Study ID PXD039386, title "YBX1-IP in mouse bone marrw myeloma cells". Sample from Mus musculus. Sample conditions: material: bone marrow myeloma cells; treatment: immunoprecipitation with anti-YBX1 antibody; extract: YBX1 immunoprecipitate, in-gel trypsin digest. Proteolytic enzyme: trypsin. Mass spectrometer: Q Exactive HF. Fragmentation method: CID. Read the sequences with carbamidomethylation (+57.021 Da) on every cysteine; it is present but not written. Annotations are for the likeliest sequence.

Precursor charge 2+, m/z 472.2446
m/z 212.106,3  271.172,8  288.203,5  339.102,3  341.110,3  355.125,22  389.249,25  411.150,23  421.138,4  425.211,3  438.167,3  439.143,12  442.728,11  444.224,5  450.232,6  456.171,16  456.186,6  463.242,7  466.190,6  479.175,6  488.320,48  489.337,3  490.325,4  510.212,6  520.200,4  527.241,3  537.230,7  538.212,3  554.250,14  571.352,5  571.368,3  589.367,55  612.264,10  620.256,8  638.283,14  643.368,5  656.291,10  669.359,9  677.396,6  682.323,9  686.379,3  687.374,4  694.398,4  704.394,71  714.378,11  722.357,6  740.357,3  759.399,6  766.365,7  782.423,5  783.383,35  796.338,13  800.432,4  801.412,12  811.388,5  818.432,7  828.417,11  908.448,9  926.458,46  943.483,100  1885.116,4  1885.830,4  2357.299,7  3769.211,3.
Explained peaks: y2 at 288.20 | y3 at 389.25 | y4 at 488.32 | y5 at 589.37 | y6 at 686.38 | b4 at 355.13 | b5 at 456.17 | b7 at 656.29 | y2-NH3 at 271.17 | y5-H2O at 571.35 | y6-NH3 at 669.36 | b5-H2O at 438.17 | b5-NH3 at 439.14 | b6-H2O at 537.23 | b6-NH3 at 538.21 | b7-H2O at 638.28 | prec-H2O++ at 463.24 | prec at 943.48
Peptide matches:
1. EAGN[-17.0265]TVTLR [75%]